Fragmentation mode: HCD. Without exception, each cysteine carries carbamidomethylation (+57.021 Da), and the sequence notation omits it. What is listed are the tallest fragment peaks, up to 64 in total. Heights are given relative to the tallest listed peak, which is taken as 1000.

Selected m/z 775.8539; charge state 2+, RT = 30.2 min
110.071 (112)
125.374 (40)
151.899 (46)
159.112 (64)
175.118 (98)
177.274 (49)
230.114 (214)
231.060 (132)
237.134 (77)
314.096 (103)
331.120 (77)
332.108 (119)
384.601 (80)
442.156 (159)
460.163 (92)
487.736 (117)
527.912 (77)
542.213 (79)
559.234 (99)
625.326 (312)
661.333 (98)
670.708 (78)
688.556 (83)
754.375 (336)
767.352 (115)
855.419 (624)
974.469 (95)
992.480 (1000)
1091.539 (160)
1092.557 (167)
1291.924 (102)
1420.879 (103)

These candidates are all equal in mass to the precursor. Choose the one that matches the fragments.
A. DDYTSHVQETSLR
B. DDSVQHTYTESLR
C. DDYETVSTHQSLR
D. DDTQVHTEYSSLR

D fits best. In terms of matched b and y ions, the counts are 2 for A, 2 for B, 2 for C and 10 for D.

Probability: 99%
Peak identities: 110.071 [imm. H] | 175.118 [y(1)] | 230.114 [int. TQ] | 231.060 [b(2)] | 237.134 [int. VH] | 314.096 [b(3)-H2O] | 332.108 [b(3)] | 442.156 [b(4)-H2O] | 460.163 [b(4)] | 487.736 [y(8)-H2O^2] | 542.213 [b(5)-NH3] | 559.234 [b(5)] | 625.326 [y(5)] | 754.375 [y(6)] | 767.352 [precursor-NH3^2] | 855.419 [y(7)] | 974.469 [y(8)-H2O] | 992.480 [y(8)] | 1091.539 [y(9)]